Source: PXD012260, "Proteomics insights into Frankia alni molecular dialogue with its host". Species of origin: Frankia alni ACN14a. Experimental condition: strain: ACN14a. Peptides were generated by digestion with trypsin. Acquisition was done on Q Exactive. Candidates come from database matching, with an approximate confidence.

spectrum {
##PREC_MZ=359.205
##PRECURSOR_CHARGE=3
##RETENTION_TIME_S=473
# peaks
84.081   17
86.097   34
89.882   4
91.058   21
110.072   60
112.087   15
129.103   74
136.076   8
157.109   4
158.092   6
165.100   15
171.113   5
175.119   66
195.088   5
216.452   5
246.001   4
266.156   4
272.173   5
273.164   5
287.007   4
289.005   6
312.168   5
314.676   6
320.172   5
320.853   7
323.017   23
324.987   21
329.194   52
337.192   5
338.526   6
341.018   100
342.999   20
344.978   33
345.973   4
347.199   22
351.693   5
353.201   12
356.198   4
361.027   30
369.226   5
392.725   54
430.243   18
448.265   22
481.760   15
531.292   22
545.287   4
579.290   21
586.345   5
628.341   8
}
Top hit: RYKPTTPGR (firm, 99%)
Mods: none; Monoisotopic mass: 1074.5934 Da; Share of listed intensity explained: 32%; Cleavages seen: 6 of 8; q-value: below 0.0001; Precursor neutral mass: 1074.593 Da
Peak annotations: 175.119 [y1]; 329.194 [y3]; 531.292 [y5]; 448.265 [b3]; 430.243 [y4]; 84.081 [immonium K-NH3]; 112.087 [immonium R-NH3]; 165.100 [y3(2+)]; 353.201 [parent-H2O(3+)]; 136.076 [immonium Y]; 628.341 [y6]; 158.092 [y1-NH3]; 314.676 [y6(2+)]; 320.172 [b2]; 273.164 [b4(2+)]; 312.168 [y3-NH3]; 157.109 [y1-H2O]